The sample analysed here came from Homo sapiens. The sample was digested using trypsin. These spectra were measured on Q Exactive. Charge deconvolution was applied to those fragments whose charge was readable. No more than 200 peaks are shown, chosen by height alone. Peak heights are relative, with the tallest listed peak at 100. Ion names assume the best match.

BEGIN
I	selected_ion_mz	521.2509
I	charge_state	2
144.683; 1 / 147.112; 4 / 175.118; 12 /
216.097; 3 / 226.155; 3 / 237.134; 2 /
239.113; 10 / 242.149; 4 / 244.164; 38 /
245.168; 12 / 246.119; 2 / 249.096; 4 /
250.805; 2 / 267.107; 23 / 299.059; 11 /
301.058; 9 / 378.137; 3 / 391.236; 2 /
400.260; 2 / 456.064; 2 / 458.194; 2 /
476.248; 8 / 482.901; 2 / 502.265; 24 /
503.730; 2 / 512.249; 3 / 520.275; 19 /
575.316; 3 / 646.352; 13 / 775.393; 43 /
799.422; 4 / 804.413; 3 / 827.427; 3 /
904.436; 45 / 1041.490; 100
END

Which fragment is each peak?
175.118 y1 | 239.113 a2 | 249.096 b2-H2O | 267.107 b2 | 378.137 b3-H2O | 476.248 y4 | 512.249 p-H2O 2+ | 575.316 y5 | 646.352 y6 | 775.393 y7 | 904.436 y8 | 1041.490 p

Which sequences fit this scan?
#1 HEEAVSVDR, near certain

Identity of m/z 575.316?
m/z 575.316, ion y5, the last 5 residues (VSVDR), charge 1+.

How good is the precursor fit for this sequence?
Against the calculated m/z of 521.2516, the error is -1.4 ppm.

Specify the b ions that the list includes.
b2.